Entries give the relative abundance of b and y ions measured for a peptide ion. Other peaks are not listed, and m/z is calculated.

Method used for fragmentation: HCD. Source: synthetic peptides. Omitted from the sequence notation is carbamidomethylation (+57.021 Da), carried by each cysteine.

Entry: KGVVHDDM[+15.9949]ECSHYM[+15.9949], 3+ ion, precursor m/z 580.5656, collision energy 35
<peaks>
{166.053, 96.6} <y1>
{186.124, 4.1} <b2>
{261.163, 20.1} <b5++>
{285.192, 9.6} <b3>
{318.677, 20.8} <b6++>
{329.117, 78.3} <y2>
{376.190, 53.2} <b7++>
{384.261, 22.9} <b4>
{449.708, 20.0} <b8++>
{466.175, 20.2} <y3>
{495.162, 6.8} <y7++>
{514.229, 16.2} <b9++>
{521.319, 21.1} <b5>
{553.208, 44.0} <y4>
{594.245, 8.4} <b10++>
{636.346, 8.5} <b6>
{678.718, 49.1} <y10++>
{706.290, 28.5} <b12++>
{713.238, 32.5} <y5>
{728.252, 21.4} <y11++>
{751.373, 11.6} <b7>
{777.786, 15.7} <y12++>
{787.822, 10.5} <b13++>
{806.297, 100.0} <y13++>
{842.281, 26.9} <y6>
{989.316, 12.5} <y7>
{1027.451, 4.3} <b9>
{1104.343, 7.1} <y8>
{1219.370, 7.6} <y9>
</peaks>

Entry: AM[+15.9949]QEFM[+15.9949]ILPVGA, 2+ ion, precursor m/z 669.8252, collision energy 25
<peaks>
{147.076, 5.0} <y2>
{246.145, 4.3} <y3>
{343.198, 100.0} <y4>
{456.282, 17.3} <y5>
{476.181, 4.3} <b4>
{623.249, 3.4} <b5>
{770.285, 9.8} <b6>
{883.369, 38.3} <b7>
{996.453, 68.3} <b8>
</peaks>

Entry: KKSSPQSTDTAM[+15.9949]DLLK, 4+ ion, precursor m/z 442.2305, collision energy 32
<peaks>
{129.102, 100.0} <b2++>
{147.113, 75.0} <y1>
{257.197, 6.1} <b2>
{260.197, 43.8} <y2>
{264.661, 10.6} <b5++>
{318.175, 8.8} <y5++>
{328.690, 6.0} <b6++>
{344.229, 4.8} <b3>
{353.694, 7.3} <y6++>
{372.206, 4.9} <b7++>
{373.281, 28.4} <y3>
{422.730, 6.1} <b8++>
{431.261, 15.1} <b4>
{480.243, 69.4} <b9++>
{488.308, 60.7} <y4>
{530.767, 22.1} <b10++>
{566.286, 16.1} <b11++>
{635.343, 84.4} <y5>
{656.373, 15.2} <b6>
{697.317, 9.8} <b13++>
{706.380, 18.7} <y6>
{743.405, 18.2} <b7>
{844.452, 5.3} <b8>
{959.479, 6.2} <b9>
</peaks>

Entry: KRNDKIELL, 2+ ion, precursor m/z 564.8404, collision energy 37
<peaks>
{132.102, 35.2} <y1>
{245.186, 47.3} <y2>
{321.688, 24.7} <b5++>
{378.230, 54.0} <b6++>
{442.751, 89.3} <b7++>
{499.293, 69.4} <b8++>
{514.273, 93.5} <b4>
{642.368, 100.0} <b5>
{755.452, 62.1} <b6>
{884.495, 98.7} <b7>
</peaks>

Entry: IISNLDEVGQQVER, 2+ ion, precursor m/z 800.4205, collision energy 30
<peaks>
{175.119, 20.3} <y1>
{227.175, 38.4} <b2>
{304.162, 14.1} <y2>
{314.207, 12.5} <b3>
{403.230, 12.1} <y3>
{428.250, 24.7} <b4>
{531.289, 14.4} <y4>
{541.334, 10.4} <b5>
{586.799, 3.4} <y10++>
{656.361, 3.9} <b6>
{659.347, 9.7} <y5>
{687.336, 5.5} <y12++>
{716.369, 100.0} <y6>
{785.404, 3.8} <b7>
{815.437, 45.6} <y7>
{944.480, 39.0} <y8>
{1059.506, 81.8} <y9>
{1172.591, 20.8} <y10>
{1286.634, 17.5} <y11>
{1373.666, 68.9} <y12>
</peaks>

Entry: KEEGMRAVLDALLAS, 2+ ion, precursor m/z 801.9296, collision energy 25
<peaks>
{106.050, 0.5} <y1>
{177.087, 2.0} <y2>
{258.145, 0.8} <b2>
{290.171, 3.8} <y3>
{387.187, 1.1} <b3>
{403.255, 1.1} <y4>
{451.232, 0.5} <b8++>
{474.292, 2.6} <y5>
{507.774, 1.0} <b9++>
{565.287, 4.1} <b10++>
{589.319, 0.6} <y6>
{600.806, 14.3} <b11++>
{657.348, 67.4} <b12++>
{702.403, 0.9} <y7>
{713.890, 100.0} <b13++>
{731.350, 1.0} <b6>
{749.408, 88.4} <b14++>
{901.456, 2.3} <b8>
{1014.540, 2.8} <b9>
{1129.567, 4.2} <b10>
{1200.604, 2.3} <b11>
{1216.672, 0.7} <y12>
{1313.688, 4.4} <b12>
{1345.714, 0.5} <y13>
{1426.772, 0.7} <b13>
</peaks>

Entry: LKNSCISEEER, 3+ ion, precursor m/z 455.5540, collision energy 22
<peaks>
{175.119, 4.9} <y1>
{242.186, 10.5} <b2>
{302.150, 7.9} <b5++>
{304.162, 6.8} <y2>
{325.143, 16.5} <y5++>
{356.229, 1.1} <b3>
{358.692, 11.2} <b6++>
{381.685, 4.0} <y6++>
{402.208, 6.5} <b7++>
{433.204, 23.0} <y3>
{443.261, 1.3} <b4>
{461.700, 4.1} <y7++>
{466.729, 1.3} <b8++>
{562.238, 45.9} <y9++>
{562.247, 45.9} <y4>
{603.292, 23.8} <b5>
{626.285, 37.0} <y10++>
{649.279, 100.0} <y5>
{716.376, 8.4} <b6>
{762.363, 15.9} <y6>
{803.408, 1.3} <b7>
{922.393, 1.2} <y7>
</peaks>

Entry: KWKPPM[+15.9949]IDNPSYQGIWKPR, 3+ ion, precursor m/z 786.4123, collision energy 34
<peaks>
{158.094, 15.0} <b2++>
{175.119, 100.0} <y1>
{272.172, 43.0} <y2>
{315.182, 33.4} <b2>
{400.267, 21.2} <y3>
{443.277, 9.7} <b3>
{506.768, 10.4} <b8++>
{586.346, 36.5} <y4>
{612.316, 8.4} <b10++>
{699.430, 12.3} <y5>
{756.452, 70.0} <y6>
{884.510, 43.5} <y7>
{957.980, 33.6} <y16++>
{1047.573, 34.2} <y8>
{1134.605, 13.5} <y9>
{1231.658, 14.1} <y10>
</peaks>

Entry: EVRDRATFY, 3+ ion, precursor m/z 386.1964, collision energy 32
<peaks>
{182.081, 100.0} <y1>
{229.118, 2.6} <b2>
{328.677, 30.8} <b5++>
{364.196, 13.0} <b6++>
{385.219, 7.2} <b3>
{414.720, 68.3} <b7++>
{464.735, 1.6} <y7++>
{488.254, 15.5} <b8++>
{500.246, 13.2} <b4>
{514.270, 2.0} <y8++>
{657.336, 1.2} <y5>
{828.432, 6.5} <b7>
</peaks>

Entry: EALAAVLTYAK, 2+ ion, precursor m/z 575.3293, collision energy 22
<peaks>
{147.113, 8.1} <y1>
{201.087, 43.0} <b2>
{218.150, 6.2} <y2>
{314.171, 26.8} <b3>
{381.213, 12.0} <y3>
{383.229, 1.7} <y7++>
{385.208, 17.3} <b4>
{418.747, 7.0} <y8++>
{456.245, 11.9} <b5>
{475.289, 26.2} <y9++>
{482.261, 31.5} <y4>
{510.808, 1.8} <y10++>
{555.314, 9.9} <b6>
{595.345, 83.6} <y5>
{668.398, 3.7} <b7>
{694.413, 82.9} <y6>
{765.451, 100.0} <y7>
{836.488, 68.8} <y8>
{949.572, 25.0} <y9>
</peaks>

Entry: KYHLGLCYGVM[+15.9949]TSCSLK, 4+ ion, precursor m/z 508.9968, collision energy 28
<peaks>
{147.113, 20.3} <y1>
{260.197, 3.9} <y2>
{347.229, 9.9} <y3>
{356.711, 4.4} <b6++>
{364.848, 3.1} <b9+++>
{421.691, 4.2} <y7++>
{429.224, 14.1} <b3>
{436.726, 40.1} <b7++>
{507.260, 31.0} <y4>
{518.258, 21.3} <b8++>
{542.309, 3.8} <b4>
{546.768, 100.0} <b9++>
{594.292, 44.2} <y5>
{596.303, 68.4} <b10++>
{599.330, 5.5} <b5>
{669.820, 4.2} <b11++>
{695.339, 79.9} <y6>
{712.414, 5.0} <b6>
{720.344, 4.0} <b12++>
{842.375, 31.0} <y7>
{872.445, 5.3} <b7>
{1092.530, 13.9} <b9>
</peaks>

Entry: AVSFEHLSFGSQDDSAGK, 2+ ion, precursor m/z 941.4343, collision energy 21
<peaks>
{147.113, 7.4} <y1>
{204.134, 18.6} <y2>
{258.145, 6.5} <b3>
{275.171, 11.9} <y3>
{362.203, 33.6} <y4>
{477.230, 21.6} <y5>
{534.256, 15.3} <b5>
{592.257, 9.8} <y6>
{671.315, 34.1} <b6>
{674.810, 28.5} <y13++>
{720.316, 6.5} <y7>
{739.331, 12.9} <y14++>
{784.399, 83.8} <b7>
{807.348, 15.6} <y8>
{812.866, 22.2} <y15++>
{856.382, 64.4} <y16++>
{864.369, 57.0} <y9>
{871.431, 27.5} <b8>
{905.916, 7.1} <y17++>
{1011.438, 36.8} <y10>
{1018.499, 24.4} <b9>
{1075.521, 7.6} <b10>
{1098.470, 100.0} <y11>
{1211.554, 36.6} <y12>
{1290.611, 8.9} <b12>
{1348.613, 40.3} <y13>
{1405.638, 17.6} <b13>
{1477.655, 11.1} <y14>
{1520.665, 22.8} <b14>
{1607.697, 9.5} <b15>
{1678.734, 17.4} <b16>
</peaks>

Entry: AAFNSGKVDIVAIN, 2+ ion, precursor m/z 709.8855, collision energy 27
<peaks>
{133.061, 80.0} <y1>
{143.081, 5.6} <b2>
{246.145, 94.5} <y2>
{290.150, 8.8} <b3>
{317.182, 21.9} <y3>
{404.193, 7.0} <b4>
{416.250, 7.5} <y4>
{445.722, 11.6} <b9++>
{491.225, 8.3} <b5>
{502.264, 58.1} <b10++>
{548.246, 2.8} <b6>
{551.798, 83.5} <b11++>
{587.317, 48.4} <b12++>
{643.859, 1.0} <b13++>
{644.361, 0.9} <y6>
{676.341, 6.1} <b7>
{775.410, 10.4} <b8>
{871.525, 0.6} <y8>
{890.437, 19.8} <b9>
{928.546, 3.0} <y9>
{1003.521, 52.2} <b10>
{1015.578, 3.3} <y10>
{1102.589, 37.2} <b11>
{1129.621, 4.3} <y11>
{1173.626, 100.0} <b12>
{1276.690, 0.6} <y12>
{1286.710, 6.6} <b13>
</peaks>